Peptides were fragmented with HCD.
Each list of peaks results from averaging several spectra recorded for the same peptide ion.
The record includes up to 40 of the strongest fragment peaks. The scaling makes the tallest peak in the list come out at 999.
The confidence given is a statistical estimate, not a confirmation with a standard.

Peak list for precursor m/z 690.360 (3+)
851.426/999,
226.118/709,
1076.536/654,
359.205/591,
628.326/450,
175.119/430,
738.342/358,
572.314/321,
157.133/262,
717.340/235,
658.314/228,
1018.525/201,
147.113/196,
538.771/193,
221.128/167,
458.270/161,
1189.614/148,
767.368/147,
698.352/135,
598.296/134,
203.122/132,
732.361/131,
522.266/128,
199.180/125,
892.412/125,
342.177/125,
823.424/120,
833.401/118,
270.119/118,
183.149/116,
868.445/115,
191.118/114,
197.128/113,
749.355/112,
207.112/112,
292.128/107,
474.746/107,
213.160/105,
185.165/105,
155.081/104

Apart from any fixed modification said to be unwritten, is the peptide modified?
Yes. On the peptide: dioxidation on Y13.

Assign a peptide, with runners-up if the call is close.
AIAEHTDLPQILY(+31.99)NVPSR - very strong

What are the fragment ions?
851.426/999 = b8+,
226.118/709 = internal-PQ,
1076.536/654 = b10+,
359.205/591 = y3+,
628.326/450 = unassigned,
175.119/430 = y1+,
738.342/358 = b7+,
572.314/321 = y5+,
157.133/262 = a2+,
717.340/235 = unassigned,
658.314/228 = unassigned,
1018.525/201 = unassigned,
147.113/196 = unassigned,
538.771/193 = b10++,
221.128/167 = y4-NH3++,
458.270/161 = y4+,
1189.614/148 = b11+,
767.368/147 = y6+,
698.352/135 = unassigned,
598.296/134 = unassigned,
203.122/132 = unassigned,
732.361/131 = unassigned,
522.266/128 = b5+,
199.180/125 = unassigned,
892.412/125 = unassigned,
342.177/125 = y3-NH3+,
823.424/120 = a8+,
833.401/118 = unassigned,
270.119/118 = unassigned,
183.149/116 = unassigned,
868.445/115 = unassigned,
191.118/114 = unassigned,
197.128/113 = internal-VP,
749.355/112 = unassigned,
207.112/112 = unassigned,
292.128/107 = unassigned,
474.746/107 = b9++,
213.160/105 = unassigned,
185.165/105 = unassigned,
155.081/104 = unassigned

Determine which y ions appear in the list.
y1, y3, y4, y5 and y6.

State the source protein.
4-hydroxy-tetrahydrodipicolinate synthase (dapA, P0A6L2), residues 121 to 138.